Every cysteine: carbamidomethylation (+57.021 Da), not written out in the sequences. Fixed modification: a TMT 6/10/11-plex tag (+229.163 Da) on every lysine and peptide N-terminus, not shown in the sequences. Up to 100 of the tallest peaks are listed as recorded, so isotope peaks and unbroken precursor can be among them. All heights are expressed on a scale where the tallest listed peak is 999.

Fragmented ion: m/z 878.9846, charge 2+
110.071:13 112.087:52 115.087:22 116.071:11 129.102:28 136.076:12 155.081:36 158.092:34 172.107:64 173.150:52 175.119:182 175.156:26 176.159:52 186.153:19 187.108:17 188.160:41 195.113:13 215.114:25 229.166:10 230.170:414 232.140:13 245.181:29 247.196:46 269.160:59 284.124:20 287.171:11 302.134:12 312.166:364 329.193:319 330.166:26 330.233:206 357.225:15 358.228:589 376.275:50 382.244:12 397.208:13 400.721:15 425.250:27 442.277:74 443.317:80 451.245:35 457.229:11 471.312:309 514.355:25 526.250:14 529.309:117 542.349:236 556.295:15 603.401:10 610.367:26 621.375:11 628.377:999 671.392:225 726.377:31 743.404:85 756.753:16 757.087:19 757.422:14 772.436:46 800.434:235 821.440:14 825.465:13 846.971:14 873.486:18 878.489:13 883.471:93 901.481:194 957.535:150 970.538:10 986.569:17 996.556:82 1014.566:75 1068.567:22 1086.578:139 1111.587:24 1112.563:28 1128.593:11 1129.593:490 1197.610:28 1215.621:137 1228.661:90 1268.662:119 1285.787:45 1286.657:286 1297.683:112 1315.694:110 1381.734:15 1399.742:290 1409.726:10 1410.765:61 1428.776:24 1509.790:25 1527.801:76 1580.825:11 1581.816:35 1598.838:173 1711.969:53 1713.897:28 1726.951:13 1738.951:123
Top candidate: QLAEETIDVSLPGR - confident, 99%
Modified residues: only the fixed ones
Bonds covered: 13 of 13
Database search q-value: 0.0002
Measured neutral mass: 1755.955 Da
Order taken from the database: none
Fragment assignments:
112.087,immonium R-NH3
155.081,internal PG
158.092,y1-NH3
175.119,y1
187.108,internal VS
215.114,y2-NH3
230.170,cleaved tag
232.140,y2
284.124,internal DVS-H2O
302.134,internal DVS
312.166,y3-NH3
329.193,y3
330.166,internal TID
330.233,a1
358.228,b1
425.250,y4-NH3
442.277,y4
443.317,a2
471.312,b2
514.355,a3
529.309,y5
542.349,b3
610.367,y6-H2O
628.377,y6
671.392,b4
726.377,y7-NH3
743.404,y7
772.436,a5
800.434,b5
873.486,a6
883.471,b6-H2O
901.481,b6
957.535,y9
986.569,a7
996.556,b7-H2O
1014.566,b7
1068.567,y10-H2O
1086.578,y10
1111.587,b8-H2O
1112.563,b8-NH3
1129.593,b8
1197.610,y11-H2O
1215.621,y11
1228.661,b9
1286.657,y12
1297.683,b10-H2O
1315.694,b10
1381.734,y13-H2O
1399.742,y13
1410.765,b11-H2O
1428.776,b11

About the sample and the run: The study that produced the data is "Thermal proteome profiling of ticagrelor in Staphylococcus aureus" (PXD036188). Biological source: Staphylococcus aureus. Proteolysis was carried out with trypsin. Instrument: Q Exactive.